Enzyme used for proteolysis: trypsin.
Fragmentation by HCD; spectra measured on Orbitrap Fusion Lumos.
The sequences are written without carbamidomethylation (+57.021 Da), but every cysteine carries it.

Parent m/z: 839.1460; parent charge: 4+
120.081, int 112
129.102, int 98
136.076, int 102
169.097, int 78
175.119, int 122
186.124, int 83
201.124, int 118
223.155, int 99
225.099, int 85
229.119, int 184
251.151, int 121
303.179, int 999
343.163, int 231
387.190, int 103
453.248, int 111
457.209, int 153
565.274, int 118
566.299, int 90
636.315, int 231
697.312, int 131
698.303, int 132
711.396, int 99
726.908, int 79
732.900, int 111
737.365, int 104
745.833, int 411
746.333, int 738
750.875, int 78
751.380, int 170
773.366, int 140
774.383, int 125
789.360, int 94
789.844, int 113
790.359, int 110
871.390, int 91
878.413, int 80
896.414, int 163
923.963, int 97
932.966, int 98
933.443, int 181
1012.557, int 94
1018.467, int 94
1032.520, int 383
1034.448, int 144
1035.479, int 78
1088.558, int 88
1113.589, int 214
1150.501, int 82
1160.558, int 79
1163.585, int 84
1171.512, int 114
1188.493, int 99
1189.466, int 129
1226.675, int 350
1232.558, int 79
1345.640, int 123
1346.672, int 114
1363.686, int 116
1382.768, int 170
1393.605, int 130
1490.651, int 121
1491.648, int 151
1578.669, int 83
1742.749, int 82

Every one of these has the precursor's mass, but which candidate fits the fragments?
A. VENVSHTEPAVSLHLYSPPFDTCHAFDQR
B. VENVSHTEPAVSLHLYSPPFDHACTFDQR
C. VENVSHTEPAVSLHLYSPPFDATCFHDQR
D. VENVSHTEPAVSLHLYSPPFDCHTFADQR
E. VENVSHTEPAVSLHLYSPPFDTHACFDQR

A, peptide VENVSHTEPAVSLHLYSPPFDTCHAFDQR. Counting the matched b and y ions gives 18 for A, 15 for B, 14 for C, 16 for D and 15 for E.

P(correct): 99%
Fragment assignments: immonium F 120.081, immonium Y 136.076, int. PA 169.097, y1 175.119, a2 201.124, int. LH-28 223.155, int. SH 225.099, b2 229.119, int. LH 251.151, y2 303.179, b3 343.163, y6(2+) 387.190, int. PPFD 457.209, y4 565.274, y5 636.315, y11(2+) 697.312, y12(2+) 745.833, y12(2+) M+1 746.333, b14(2+) 750.875, y6 773.366, b8-18 878.413, b8 896.414, b17-17(2+) 923.963, y8 1034.448, b21(2+) 1160.558, b11 1163.585, b13-17 1346.672, b13 1363.686, y11 1393.605, y12 1490.651, y12 M+1 1491.648